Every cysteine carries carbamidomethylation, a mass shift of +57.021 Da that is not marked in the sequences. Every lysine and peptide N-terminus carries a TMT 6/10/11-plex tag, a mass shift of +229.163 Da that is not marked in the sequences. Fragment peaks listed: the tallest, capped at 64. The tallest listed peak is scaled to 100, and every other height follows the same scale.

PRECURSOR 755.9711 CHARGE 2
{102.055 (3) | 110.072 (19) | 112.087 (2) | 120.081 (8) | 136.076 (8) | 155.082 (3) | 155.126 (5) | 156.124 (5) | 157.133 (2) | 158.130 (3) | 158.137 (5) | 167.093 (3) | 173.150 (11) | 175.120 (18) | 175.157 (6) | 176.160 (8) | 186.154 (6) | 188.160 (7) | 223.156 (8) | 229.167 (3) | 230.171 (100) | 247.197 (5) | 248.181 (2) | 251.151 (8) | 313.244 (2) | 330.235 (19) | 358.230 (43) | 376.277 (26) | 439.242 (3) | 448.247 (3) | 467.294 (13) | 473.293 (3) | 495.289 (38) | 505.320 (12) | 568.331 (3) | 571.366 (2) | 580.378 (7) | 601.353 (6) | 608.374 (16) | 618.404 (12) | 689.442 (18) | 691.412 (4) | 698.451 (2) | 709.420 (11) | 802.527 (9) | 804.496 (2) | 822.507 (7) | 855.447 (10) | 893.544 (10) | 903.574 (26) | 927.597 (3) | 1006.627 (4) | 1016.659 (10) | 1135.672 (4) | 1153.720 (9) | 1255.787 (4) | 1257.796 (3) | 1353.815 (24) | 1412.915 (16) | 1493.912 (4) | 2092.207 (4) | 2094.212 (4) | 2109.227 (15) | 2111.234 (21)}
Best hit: QHITLALEK
Reliability: very strong
Modifications: only the fixed ones
Calculated mass: 1509.9285 Da
Error: -0.5 ppm
Matched intensity: 64%
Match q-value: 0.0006
From protein: MICOS complex subunit MIC60 (IMMT, Q16891)
Protein positions: 428-436
Organism: Homo sapiens
Order taken from the database: none
Identified fragments:
102.055 → imm E
110.072 → imm H
223.156 → internal HI-CO
230.171 → cleaved tag
251.151 → internal HI
330.235 → a1
358.230 → b1
376.277 → y1
467.294 → a2
495.289 → b2
505.320 → y2
580.378 → a3
608.374 → b3
618.404 → y3
689.442 → y4
691.412 → b4-H2O
709.420 → b4
802.527 → y5
804.496 → b5-H2O
822.507 → b5
893.544 → b6
903.574 → y6
1006.627 → b7
1016.659 → y7
1135.672 → b8
1153.720 → y8

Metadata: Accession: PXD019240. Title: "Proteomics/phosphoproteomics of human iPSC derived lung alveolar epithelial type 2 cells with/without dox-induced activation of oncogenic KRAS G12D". Sample from Homo sapiens. The sample: strain: iPSC line with NKX2-1 GFP and SFTPC tdTomato reporters; material: iPSC-derived alveolar epithelial type 2 cells; genotype: doxycycline-inducible KRAS G12D in AAVS1; extract: whole proteome; tmt mix: doxycycline vs vehicle. Enzymatic digestion was performed using trypsin. Measured on Q Exactive HF-X. Note that fragments of known charge are reported as if singly charged.